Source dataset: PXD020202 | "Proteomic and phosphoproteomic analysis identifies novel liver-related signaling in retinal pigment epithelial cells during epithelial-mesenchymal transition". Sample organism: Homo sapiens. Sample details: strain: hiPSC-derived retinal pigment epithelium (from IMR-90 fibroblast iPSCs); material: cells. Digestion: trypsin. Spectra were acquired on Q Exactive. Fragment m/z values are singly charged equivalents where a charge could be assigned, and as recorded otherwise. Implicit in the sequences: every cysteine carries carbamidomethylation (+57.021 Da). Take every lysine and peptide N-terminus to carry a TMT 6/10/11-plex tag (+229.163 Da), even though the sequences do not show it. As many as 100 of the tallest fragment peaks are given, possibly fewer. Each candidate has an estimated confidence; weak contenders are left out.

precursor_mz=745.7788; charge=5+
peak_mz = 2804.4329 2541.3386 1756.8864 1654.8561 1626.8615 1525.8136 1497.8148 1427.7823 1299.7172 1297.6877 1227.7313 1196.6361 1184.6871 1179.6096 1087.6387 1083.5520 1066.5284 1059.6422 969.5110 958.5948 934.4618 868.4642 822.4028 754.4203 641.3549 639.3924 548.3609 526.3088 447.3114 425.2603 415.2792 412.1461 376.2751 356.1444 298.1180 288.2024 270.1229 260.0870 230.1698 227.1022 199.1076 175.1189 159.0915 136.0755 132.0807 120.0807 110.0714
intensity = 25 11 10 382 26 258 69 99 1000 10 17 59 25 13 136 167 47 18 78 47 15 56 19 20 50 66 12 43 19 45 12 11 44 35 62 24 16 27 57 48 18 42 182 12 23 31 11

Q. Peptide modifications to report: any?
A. Modifications to report: none.

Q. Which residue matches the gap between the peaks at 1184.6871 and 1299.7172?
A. That is a gap of 115.0301, so it matches aspartate (D) (residue mass 115.0269).

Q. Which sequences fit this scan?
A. IKEEEPDPEEWQLSGDSTLNTNDLTHLR
Confidence: almost certain, 99%
Other candidates: -

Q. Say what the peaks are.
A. y1 175.1189 | y2 288.2024 | y3 425.2603 | y4 526.3088 | y5 639.3924 | y6 754.4203 | y7 868.4642 | y8 969.5110 | y9 1083.5520 | y10 1196.6361 | y11 1297.6877 | y15^2 822.4028 | y16 1756.8864 | b3^2 415.2792 | b4 958.5948 | b5 1087.6387 | b6 1184.6871 | b7 1299.7172 | b9 1525.8136 | b10 1654.8561 | y9-NH3 1066.5284 | y10-NH3 1179.6096 | y17-NH3^2 934.4618 | b7-H2O^2 641.3549 | a5 1059.6422 | a9 1497.8148 | a10 1626.8615 | internal EP-CO 199.1076 | internal EP 227.1022 | internal SGD 260.0870 | internal EEP 356.1444 | immonium H 110.0714 | immonium W 159.0915 | intact tag 230.1698

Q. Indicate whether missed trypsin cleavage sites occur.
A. Missed cleavages: 1; C-terminal to K2.

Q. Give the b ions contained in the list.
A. b3, b4, b5, b6, b7, b9 and b10.

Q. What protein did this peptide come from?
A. Transcription factor Sp3 (SP3, Q02447), residues 550 to 577.